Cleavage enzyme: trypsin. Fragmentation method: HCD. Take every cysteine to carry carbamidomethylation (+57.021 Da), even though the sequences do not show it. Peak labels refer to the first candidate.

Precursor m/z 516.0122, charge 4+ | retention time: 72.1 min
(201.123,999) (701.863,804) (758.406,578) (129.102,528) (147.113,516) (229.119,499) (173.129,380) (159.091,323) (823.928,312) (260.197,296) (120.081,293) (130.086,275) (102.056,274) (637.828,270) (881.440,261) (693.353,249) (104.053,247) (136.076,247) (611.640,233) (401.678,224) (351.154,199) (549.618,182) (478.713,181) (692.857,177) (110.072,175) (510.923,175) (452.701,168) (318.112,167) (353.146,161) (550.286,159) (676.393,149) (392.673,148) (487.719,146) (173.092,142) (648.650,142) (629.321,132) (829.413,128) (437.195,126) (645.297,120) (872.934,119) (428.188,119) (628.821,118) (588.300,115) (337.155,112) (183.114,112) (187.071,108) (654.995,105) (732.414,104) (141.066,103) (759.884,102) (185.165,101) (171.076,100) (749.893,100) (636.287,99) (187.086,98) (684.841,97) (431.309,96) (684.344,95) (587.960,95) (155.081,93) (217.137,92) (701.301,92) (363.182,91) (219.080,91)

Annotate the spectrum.
201.123	a2
701.863	y10 2+
758.406	y11 2+
129.102	y1-H2O
147.113	y1
229.119	b2
159.091	immonium W
823.928	y12 2+
130.086	y1-NH3
102.056	immonium E
637.828	y9 2+
881.440	y13 2+
693.353	y10-NH3 2+
104.053	immonium M
611.640	y14 3+
549.618	y12 3+
692.857	y10-H2O 2+
318.112	internal ADM
629.321	y9-NH3 2+
872.934	y13-NH3 2+
588.300	y13 3+ M+1
187.071	internal AD
732.414	y5
749.893	y11-NH3 2+
431.309	y3
587.960	y13 3+

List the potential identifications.
VEADMIQQREEWDRKK - 99%

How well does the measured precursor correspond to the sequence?
Calculated m/z 516.0100 implies an error of +4.2 ppm.

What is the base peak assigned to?
It is a2 at m/z 201.123: the first 2 residues (VE), charge 1+, minus CO.